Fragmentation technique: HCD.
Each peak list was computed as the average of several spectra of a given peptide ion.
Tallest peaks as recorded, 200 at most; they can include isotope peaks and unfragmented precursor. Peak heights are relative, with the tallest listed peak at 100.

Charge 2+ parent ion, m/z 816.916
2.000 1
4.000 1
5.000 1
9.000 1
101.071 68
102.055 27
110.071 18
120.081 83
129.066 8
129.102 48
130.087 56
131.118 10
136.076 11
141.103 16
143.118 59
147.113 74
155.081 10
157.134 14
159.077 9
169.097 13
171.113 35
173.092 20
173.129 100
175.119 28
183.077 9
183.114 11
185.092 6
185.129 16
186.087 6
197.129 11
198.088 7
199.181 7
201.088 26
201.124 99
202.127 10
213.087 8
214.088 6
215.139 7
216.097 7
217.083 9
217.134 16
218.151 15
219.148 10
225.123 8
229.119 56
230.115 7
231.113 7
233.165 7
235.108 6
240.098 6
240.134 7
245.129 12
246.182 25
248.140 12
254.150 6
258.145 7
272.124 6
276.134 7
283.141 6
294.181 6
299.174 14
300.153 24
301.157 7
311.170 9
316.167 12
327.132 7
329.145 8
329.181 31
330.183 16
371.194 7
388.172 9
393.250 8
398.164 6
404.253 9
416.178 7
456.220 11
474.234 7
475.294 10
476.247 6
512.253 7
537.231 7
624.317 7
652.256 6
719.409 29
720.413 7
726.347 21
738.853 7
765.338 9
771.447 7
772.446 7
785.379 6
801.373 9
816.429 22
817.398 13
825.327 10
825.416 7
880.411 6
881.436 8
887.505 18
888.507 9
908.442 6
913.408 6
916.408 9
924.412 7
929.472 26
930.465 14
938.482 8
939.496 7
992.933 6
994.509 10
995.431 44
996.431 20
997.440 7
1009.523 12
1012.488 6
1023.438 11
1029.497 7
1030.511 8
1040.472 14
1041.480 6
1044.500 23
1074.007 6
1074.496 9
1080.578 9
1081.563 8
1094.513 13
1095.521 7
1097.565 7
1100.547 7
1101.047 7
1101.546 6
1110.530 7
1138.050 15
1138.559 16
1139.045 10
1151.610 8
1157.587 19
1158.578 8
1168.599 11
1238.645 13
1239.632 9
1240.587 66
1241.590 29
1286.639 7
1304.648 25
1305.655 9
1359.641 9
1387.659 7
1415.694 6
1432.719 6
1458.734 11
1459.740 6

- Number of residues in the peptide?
  Length: 14 residues.

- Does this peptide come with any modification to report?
  Yes, list a sodium ion in place of a proton on D11.

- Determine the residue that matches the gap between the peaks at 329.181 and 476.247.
  Spacing 147.066 -> phenylalanine (F), residue mass 147.068.

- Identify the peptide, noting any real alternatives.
  1) SLQFLDGTQLDFVK with a sodium ion in place of a proton (+21.982 Da) (unlocalised)	near certain, 99%

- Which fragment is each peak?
  - 173.129: a2
- 201.124: b2
- 120.081: immonium F
- 147.113: y1
- 101.071: immonium Q
- 1240.587: b11
- 130.087: y1-17
- 129.102: y1-18
- 329.181: b3
- 1241.590: b11+i
- 929.472: y8
- 246.182: y2
- 1304.648: y11
- 1044.500: y9
- 1157.587: y10
- 330.183: b3+i
- 930.465: y8+i
- 183.114: b2-18
- 202.127: b2+i
- 1305.655: y11+i
- 311.170: b3-18
- 1359.641: a12
- 393.250: y3
- 1158.578: y10+i
- 512.253: y4-18
- 1286.639: y11-18
- 1387.659: b12
- 398.164: internal LD[+21.9819]F
- 1415.694: y12-17
- 1432.719: y12
- 476.247: b4